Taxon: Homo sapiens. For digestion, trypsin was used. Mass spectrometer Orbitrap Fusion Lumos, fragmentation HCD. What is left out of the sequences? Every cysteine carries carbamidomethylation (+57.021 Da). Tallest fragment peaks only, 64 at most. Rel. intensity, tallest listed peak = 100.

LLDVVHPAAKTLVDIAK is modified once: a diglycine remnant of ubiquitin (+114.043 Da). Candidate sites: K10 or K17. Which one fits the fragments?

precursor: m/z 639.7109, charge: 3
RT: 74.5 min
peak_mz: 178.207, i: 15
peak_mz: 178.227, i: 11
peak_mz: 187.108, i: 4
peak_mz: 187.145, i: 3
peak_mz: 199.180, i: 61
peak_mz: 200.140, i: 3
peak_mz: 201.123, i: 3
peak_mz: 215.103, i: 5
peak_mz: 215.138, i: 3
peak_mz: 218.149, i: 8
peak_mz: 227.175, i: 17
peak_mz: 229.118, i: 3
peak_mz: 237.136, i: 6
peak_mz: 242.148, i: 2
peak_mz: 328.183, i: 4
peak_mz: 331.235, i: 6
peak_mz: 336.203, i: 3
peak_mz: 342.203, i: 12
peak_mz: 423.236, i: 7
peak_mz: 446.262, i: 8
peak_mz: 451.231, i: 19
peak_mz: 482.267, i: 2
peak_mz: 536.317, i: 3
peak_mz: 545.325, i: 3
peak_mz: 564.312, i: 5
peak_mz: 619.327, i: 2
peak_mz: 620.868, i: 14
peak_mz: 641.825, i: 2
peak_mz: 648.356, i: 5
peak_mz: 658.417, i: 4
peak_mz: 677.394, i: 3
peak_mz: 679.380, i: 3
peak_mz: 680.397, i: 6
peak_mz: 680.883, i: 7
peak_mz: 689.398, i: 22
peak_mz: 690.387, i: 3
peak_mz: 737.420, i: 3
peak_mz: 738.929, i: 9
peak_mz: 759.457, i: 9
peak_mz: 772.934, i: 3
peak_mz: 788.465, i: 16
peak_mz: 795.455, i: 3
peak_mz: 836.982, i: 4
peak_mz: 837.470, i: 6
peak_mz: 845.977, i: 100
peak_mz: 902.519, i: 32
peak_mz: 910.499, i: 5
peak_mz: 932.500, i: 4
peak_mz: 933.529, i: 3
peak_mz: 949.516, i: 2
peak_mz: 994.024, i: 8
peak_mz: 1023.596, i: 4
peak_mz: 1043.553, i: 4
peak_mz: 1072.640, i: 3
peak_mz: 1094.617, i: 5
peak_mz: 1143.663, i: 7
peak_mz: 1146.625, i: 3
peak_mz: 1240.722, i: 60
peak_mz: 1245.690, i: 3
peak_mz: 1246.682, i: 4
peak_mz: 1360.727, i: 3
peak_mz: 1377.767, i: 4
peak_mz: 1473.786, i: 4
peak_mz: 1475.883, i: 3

y(2) at 218.149, y(4) at 446.262 and y(7) at 759.457 can be matched with the modification on K10, but not with it on K17. K10 is the modified position, so the peptide reads LLDVVHPAAK(gg)TLVDIAK.

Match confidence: 99%
Labelled peaks:
187.108  int DV-CO
187.145  int TL-CO
199.180  a(2)
200.140  y(2)-H2O
201.123  y(2)-NH3
215.103  int DV
215.138  int TL
218.149  y(2)
227.175  b(2)
229.118  int LD
237.136  int VH
331.235  y(3)
336.203  int VVH
342.203  b(3)
446.262  y(4)
451.231  int DVVH
545.325  y(5)
620.868  y(11)++
658.417  y(6)
677.394  b(6)
680.397  y(12)-H2O++
680.883  y(12)-NH3++
689.398  y(12)++
738.929  y(13)++
759.457  y(7)
788.465  y(14)++
836.982  y(15)-H2O++
837.470  y(15)-NH3++
845.977  y(15)++
902.519  y(16)++
1072.640  y(9)
1143.663  y(10)
1240.722  y(11)
1377.767  y(12)